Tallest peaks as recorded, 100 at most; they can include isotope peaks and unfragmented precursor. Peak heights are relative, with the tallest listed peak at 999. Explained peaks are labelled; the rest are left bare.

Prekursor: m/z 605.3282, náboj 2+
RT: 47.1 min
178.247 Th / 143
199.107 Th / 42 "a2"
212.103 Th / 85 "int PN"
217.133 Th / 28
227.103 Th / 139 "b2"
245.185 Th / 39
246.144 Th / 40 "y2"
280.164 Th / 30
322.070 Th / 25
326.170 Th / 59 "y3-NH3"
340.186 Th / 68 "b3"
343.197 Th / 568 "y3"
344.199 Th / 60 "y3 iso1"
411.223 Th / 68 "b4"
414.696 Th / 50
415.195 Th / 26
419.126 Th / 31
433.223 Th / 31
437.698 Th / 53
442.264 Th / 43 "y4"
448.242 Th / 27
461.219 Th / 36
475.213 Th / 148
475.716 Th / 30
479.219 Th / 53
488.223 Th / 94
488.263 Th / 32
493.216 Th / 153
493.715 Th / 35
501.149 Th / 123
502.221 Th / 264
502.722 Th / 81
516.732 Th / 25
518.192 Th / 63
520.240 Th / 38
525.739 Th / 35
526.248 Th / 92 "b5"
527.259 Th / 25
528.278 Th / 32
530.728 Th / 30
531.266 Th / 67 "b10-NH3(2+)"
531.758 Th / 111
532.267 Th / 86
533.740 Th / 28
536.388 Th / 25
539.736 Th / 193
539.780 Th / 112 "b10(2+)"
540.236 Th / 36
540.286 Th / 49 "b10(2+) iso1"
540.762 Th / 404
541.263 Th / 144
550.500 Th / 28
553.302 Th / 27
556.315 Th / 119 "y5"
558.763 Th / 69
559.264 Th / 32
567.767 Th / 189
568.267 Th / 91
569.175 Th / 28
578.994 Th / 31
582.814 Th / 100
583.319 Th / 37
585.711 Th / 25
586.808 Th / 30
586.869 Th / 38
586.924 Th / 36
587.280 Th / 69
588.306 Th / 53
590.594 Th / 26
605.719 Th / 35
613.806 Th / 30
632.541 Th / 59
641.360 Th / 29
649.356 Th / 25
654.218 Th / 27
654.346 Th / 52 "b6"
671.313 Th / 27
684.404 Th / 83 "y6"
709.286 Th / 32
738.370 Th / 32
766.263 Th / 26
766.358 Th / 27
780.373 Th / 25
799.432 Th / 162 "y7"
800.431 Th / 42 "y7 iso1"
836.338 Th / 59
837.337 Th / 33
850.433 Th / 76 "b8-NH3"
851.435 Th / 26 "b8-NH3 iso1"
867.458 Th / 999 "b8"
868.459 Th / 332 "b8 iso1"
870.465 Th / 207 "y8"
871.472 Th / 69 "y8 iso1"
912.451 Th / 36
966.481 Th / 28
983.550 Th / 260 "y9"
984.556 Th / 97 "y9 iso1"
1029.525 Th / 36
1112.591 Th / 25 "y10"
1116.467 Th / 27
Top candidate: PELADKNVPNL
Estimated confidence: secure, 99%
Chemical formula: C53H88N14O18
Calculated monoisotopic mass: 1208.6401 Da
Intensity explained: 48%
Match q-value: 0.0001
Order not shown by the fragments: none

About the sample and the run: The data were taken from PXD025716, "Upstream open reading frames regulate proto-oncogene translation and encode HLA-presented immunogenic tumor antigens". Species: Homo sapiens. These peptides were analyzed without prior protease digestion. Which fragmentation method? CID.